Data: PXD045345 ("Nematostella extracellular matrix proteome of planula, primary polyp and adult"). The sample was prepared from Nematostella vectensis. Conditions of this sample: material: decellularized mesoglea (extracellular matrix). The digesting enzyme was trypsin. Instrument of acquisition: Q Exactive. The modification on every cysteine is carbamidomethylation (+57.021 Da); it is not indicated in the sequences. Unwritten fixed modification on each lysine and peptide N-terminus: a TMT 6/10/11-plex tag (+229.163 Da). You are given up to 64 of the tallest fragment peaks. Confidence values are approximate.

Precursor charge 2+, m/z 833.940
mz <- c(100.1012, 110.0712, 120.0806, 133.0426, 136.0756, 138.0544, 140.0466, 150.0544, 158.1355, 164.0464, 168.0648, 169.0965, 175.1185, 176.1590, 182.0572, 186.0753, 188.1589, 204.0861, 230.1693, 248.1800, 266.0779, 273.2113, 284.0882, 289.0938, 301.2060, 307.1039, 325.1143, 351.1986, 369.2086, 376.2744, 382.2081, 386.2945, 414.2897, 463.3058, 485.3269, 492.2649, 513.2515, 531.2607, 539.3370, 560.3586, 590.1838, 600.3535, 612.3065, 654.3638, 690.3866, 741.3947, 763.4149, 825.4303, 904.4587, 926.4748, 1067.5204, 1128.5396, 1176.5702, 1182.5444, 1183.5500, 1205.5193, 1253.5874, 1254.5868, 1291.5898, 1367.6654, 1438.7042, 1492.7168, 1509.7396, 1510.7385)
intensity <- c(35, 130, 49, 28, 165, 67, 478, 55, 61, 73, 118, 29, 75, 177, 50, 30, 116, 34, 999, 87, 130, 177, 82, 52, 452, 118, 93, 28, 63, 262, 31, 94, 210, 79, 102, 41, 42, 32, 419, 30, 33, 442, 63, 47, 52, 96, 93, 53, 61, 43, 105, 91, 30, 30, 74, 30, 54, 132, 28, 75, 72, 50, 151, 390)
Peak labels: 376.2744 (y1 +K), 539.3370 (y2 +Y), 654.3638 (y3 +D), 741.3947 (y4 +S), 904.4587 (y5 +Y), 1067.5204 (y6 +Y), 1182.5444 (y7 +D), 1253.5874 (y8 +A), 301.2060 (b1 +A), 414.2897 (b2 +I), 485.3269 (b3 +A), 600.3535 (b4 +D), 763.4149 (b5 +Y), 926.4748 (b6 +Y), 1128.5396 (b8 +SD), 1291.5898 (b9 +Y), 273.2113 (a1), 386.2945 (a2), 825.4303 (precursor-NH3 2+), 136.0756 (immonium Y), 230.1693 (cleaved tag)
Peptide candidates:
1. AIADYYSDYK - 99%
Formula: C72[13C]8H117N13[15N]2O23
Share of listed intensity explained: 52%
Cleavages seen: 9 of 9
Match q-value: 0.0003
Protein match: V-type proton ATPase subunit (NEMVEDRAFT_v1g128006, A7SQT8)
Residues: 266-275
Residues the ladder does not order: none